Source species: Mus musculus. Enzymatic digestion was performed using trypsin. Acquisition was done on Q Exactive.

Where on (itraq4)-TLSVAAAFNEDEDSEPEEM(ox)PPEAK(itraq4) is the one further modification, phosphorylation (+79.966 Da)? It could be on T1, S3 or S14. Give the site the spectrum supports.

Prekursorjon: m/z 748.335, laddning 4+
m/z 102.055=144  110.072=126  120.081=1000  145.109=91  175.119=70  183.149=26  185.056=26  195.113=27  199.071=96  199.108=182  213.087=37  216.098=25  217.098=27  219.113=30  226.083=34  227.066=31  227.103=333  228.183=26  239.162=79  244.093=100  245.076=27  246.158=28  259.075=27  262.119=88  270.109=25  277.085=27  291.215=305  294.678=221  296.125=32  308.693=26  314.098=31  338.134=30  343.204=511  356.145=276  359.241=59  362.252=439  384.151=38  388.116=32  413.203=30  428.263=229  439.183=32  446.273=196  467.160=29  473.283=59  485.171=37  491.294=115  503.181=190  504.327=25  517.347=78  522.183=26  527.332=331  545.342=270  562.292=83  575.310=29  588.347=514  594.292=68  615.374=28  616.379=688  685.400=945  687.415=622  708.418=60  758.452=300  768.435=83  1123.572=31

Supporting ion data: b5 at 616.379, b6 at 687.415 and b7 at 758.452. Fit: S14, not S3. The assignment to S14 agrees with b5 at 616.379, b6 at 687.415 and b7 at 758.452, while the assignment to T1 does not. The modification lies on S14, hence (itraq4)-TLSVAAAFNEDEDS(ph)EPEEM(ox)PPEAK(itraq4).

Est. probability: 99%
Peak labels:
102.055 Imm-E
120.081 Imm-F
145.109 intact tag
195.113 int PP
199.108 int EP-CO
216.098 int NE-CO
219.113 int AF
226.083 int NE-H2O
227.066 int ED-H2O
227.103 int EP
244.093 int NE
245.076 int ED
246.158 b1
259.075 int EM(ox)-H2O
262.119 int FN
277.085 int EM(ox)
291.215 y1
294.678 y4++
338.134 int EPE-H2O
343.204 y5++
356.145 int EPE
359.241 b2
362.252 y2
428.263 b3-H2O
446.273 b3
473.283 y3-H2O
491.294 y3
503.181 int PEEM(ox)
517.347 a4
527.332 b4-H2O
545.342 b4
562.292 y9-CH4SO++
588.347 y4
594.292 y9++
616.379 b5
685.400 y5
687.415 b6
758.452 b7
768.435 y6-CH4SO
1123.572 y9-CH4SO